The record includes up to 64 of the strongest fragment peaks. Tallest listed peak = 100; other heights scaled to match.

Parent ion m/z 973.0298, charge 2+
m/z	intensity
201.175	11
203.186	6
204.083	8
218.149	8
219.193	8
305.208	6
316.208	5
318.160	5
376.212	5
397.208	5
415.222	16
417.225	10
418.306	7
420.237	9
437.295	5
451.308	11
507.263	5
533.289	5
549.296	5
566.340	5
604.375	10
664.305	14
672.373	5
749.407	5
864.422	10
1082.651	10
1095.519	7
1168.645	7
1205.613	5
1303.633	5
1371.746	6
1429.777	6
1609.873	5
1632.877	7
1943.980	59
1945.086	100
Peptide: [+304.2054]-DEDISPFTAVDK[+304.2054] - 90%
Backbone bonds with an ion: 5 of 11
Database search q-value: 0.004
Observed mass: 1944.045 Da
Residues whose order the peaks leave open: E2-D3, P6-V10, D11-K12
Assigned peaks: 664.305 b3; 864.422 b5; 420.237 b1; 1168.645 y8; 566.340 y2

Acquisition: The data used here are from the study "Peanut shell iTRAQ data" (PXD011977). Taxon: Arachis hypogaea. Conditions of this sample: run type: fraction series; material: shell; extract: high-pH reversed-phase peptide fraction; itraq channels: mixed treatment conditions. Digestion protease: trypsin. Acquisition was done on TripleTOF 5600.